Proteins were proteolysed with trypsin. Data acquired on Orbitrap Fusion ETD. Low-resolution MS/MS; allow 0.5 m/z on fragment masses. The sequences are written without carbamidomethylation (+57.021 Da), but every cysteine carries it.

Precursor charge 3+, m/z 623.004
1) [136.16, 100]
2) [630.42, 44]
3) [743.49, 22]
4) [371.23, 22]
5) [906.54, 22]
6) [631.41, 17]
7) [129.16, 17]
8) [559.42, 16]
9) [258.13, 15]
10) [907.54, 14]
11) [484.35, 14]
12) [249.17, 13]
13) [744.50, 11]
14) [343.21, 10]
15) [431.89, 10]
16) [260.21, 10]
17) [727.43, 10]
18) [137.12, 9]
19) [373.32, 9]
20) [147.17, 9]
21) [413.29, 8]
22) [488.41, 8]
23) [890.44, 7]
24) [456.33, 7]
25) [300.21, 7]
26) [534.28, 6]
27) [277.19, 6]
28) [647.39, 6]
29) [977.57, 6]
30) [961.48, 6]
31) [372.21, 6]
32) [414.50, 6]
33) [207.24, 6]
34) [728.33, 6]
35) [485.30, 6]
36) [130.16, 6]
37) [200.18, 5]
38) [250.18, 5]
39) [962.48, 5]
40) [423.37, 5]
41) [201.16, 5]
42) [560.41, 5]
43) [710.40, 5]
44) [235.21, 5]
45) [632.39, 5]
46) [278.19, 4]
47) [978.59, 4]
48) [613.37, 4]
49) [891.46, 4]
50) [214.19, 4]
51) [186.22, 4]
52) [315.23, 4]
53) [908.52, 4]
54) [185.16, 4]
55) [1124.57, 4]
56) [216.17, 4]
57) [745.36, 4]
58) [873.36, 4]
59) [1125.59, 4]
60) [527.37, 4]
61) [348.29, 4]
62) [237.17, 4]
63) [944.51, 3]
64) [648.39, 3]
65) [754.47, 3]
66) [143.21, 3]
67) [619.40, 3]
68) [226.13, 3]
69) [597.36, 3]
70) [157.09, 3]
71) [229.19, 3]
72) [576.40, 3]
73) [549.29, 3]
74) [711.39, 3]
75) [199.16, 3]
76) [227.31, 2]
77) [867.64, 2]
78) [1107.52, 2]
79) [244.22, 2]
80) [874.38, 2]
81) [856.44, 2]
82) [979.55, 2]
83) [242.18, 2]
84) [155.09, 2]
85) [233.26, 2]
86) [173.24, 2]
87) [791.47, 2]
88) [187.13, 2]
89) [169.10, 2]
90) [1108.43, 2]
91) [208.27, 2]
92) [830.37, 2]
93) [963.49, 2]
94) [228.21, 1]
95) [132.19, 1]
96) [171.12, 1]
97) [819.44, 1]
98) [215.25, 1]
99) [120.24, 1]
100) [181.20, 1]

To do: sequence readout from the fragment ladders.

Neutral precursor mass: 1865.990 Da, from m/z 623.004 at charge 3+.

In the y series, reading runs from the C-terminus and begins at water plus a proton (19.018):
y1 147.17: +128.15 = K/Q
y2 260.21: +113.04 = L/I
y3 373.32: +113.11 = L/I
y4 488.41: +115.09 = D
y5 559.42: +71.01 = A
y6 630.42: +71.00 = A
y7 743.49: +113.07 = L/I
y8 906.54: +163.05 = Y
y9 977.57: +71.03 = A
From the last y ion to the whole peptide (MH+): 889.43 = unidentified residues

Stepping through the b ions from the N-terminus, beginning from a proton (1.007):
b2 200.18: +199.17 = tentatively A + K/Q, order unknown
b4 413.29: +213.11 = tentatively G + R, or N + V, order unknown
b5 484.35: +71.06 = A
b7 727.43: +243.08 = tentatively D + K/Q, or E + N, or G + W, or R + S, order unknown
b8 890.44: +163.01 = Y
b9 961.48: +71.04 = A
b10 1124.57: +163.09 = Y

These singly charged ions give only part of the sequence: <199.17><213.11>A<243.08>YAYLAADLL(K/Q). Mass does not tell L from I, so L stands for either.

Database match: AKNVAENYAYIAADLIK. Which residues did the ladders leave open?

The gap of 199.17 is AK, calculated 199.132.
The gap of 213.11 is NV, calculated 213.111.
The gap of 243.08 is EN, calculated 243.086.
Peptide mass: 1865.989 Da (calculated).

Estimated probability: 99%
Assigned peaks: y1-H2O (129.16), Imm-Y (136.16), y1 (147.17), b2 (200.18), y2-H2O (242.18), y2 (260.21), y3 (373.32), b4 (413.29), b5 (484.35), b5+i (485.30), y4 (488.41), y5 (559.42), y5+i (560.41), y6 (630.42), y6+i (631.41), b7-NH3 (710.40), b7-NH3+i (711.39), b7 (727.43), b7+i (728.33), y7 (743.49), y7+i (744.50), b8 (890.44), b8+i (891.46), y8 (906.54), y8+i (907.54), b9 (961.48), y9 (977.57), y9+i (978.59), b10 (1124.57), b10+i (1125.59)